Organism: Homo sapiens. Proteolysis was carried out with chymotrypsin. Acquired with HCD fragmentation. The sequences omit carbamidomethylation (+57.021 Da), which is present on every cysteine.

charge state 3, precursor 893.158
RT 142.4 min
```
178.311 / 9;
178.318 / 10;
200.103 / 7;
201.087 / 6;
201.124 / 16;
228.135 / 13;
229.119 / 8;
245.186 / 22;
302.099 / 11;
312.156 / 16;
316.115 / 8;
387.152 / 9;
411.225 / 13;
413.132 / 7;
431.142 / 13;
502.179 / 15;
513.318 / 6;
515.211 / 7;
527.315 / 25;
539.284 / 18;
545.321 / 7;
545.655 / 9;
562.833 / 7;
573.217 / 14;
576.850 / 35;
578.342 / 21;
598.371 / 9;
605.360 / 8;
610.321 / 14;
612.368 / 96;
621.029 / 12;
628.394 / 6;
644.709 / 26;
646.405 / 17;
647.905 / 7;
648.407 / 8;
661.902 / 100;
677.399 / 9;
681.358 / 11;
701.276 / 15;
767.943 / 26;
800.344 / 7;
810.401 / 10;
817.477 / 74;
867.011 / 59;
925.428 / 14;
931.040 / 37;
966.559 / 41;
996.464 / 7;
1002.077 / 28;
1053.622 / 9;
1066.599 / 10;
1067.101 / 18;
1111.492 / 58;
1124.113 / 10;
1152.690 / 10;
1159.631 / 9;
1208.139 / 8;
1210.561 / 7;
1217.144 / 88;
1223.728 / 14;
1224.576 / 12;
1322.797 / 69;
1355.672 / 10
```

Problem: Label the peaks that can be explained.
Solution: y2 at 245.186 | y13 at 1355.672 | b6 at 646.405 | b10 at 1053.622 | b10^2 at 527.315 | b11 at 1152.690 | b11^2 at 576.850 | b12 at 1223.728 | b12^2 at 612.368 | b13 at 1322.797 | b13^2 at 661.902 | b15^2 at 767.943 | b16^2 at 817.477 | b17^2 at 867.011 | b18^2 at 931.040 | b19^2 at 966.559 | b20^2 at 1002.077 | b21^2 at 1066.599 | b22^2 at 1124.113 | b23^2 at 1159.631 | b24^2 at 1217.144 | b6-H2O at 628.394 | b24-H2O^2 at 1208.139 | int. QA at 200.103 | int. AE at 201.087 | int. DI-CO at 201.124 | int. VQ at 228.135 | int. DI at 229.119 | int. DAD at 302.099 | int. VPD at 312.156 | int. AED at 316.115 | int. AAED at 387.152 | int. VPDV at 411.225 | int. EDAD at 431.142 | int. PDVVQ at 539.284 | int. PDVVQA at 610.321 | b21^2 iso1 at 1067.101

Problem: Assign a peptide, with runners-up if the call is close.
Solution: LPGHKLPPNVVAVPDVVQAAEDADIL
Confidence: 99%